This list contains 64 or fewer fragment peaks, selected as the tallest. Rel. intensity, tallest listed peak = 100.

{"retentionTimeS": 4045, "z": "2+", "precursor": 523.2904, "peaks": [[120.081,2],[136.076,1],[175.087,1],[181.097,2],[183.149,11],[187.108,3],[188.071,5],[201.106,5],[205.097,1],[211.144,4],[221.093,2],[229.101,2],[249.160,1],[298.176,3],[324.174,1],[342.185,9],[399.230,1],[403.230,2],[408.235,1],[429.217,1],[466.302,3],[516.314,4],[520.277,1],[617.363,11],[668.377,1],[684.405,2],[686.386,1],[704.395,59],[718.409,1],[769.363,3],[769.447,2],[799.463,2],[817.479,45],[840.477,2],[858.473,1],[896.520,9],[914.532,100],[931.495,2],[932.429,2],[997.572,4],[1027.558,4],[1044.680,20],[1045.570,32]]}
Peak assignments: 403.230: y(3) +REV; 516.314: y(4) +I; 617.363: y(5) +T; 704.395: y(6) +S; 817.479: y(7) +L; 914.532: y(8) +P; 229.101: b(2) +MP; 342.185: b(3) +L; 429.217: b(4) +S; 686.386: y(6)-H2O; 896.520: y(8)-H2O; 324.174: b(3)-H2O; 201.106: a(2); 1045.570: p; 183.149: internal-PL-CO; 211.144: internal-PL; 298.176: internal-PLS
Candidate: MPLSTIREV 99%
Mods: none
Formula: C45H80N12O14S
Monoisotopic mass: 1044.5638 Da
Precursor error: +2.4 ppm
Matched intensity: 81%
Bonds covered: 6 of 8
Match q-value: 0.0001
Protein: Cyclin-dependent kinase 6 (CDK6, Q00534)
Location: 54-62

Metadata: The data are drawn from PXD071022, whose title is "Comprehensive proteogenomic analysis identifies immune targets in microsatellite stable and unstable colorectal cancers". Biological source: Homo sapiens. Recorded for this sample: material: primary tumor tissue (colon); clinical group: colorectal adenocarcinoma; extract: HLA class I peptides (W6/32 immunoprecipitation). These are peptides measured without any protease digest. Acquisition instrument: Orbitrap Ascend.